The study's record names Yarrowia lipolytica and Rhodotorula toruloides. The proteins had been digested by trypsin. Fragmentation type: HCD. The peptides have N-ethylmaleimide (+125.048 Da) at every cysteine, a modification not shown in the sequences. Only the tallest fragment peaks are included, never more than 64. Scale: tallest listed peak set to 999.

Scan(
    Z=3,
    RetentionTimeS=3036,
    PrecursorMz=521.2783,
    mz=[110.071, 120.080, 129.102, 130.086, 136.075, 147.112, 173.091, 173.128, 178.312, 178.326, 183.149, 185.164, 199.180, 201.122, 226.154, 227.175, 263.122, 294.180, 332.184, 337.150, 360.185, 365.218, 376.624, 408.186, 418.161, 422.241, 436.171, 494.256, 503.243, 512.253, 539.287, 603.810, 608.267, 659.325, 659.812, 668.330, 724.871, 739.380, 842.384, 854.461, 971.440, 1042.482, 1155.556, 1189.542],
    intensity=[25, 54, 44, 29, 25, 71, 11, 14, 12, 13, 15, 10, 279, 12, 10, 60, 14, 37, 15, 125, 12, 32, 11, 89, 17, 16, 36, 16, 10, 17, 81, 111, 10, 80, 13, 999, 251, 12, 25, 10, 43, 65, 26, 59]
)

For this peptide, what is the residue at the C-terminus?
It is lysine (K).

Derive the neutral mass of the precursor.
With 1.00728 as the proton mass, (m/z − 1.00728) × 3 = 1560.813 Da.

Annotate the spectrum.
147.112 -> y1 | 294.180 -> y2 | 365.218 -> y3 | 494.256 -> y4 | 539.287 -> y9^2 | 603.810 -> y10^2 | 668.330 -> y11^2 | 724.871 -> y12^2 | 227.175 -> b2 | 129.102 -> y1-H2O | 130.086 -> y1-NH3 | 659.325 -> y11-H2O^2 | 659.812 -> y11-NH3^2 | 199.180 -> a2 | 120.080 -> immonium F

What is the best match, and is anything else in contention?
LIEEVREQAEAFK
Conf.: 99%
Alternative assignments: none found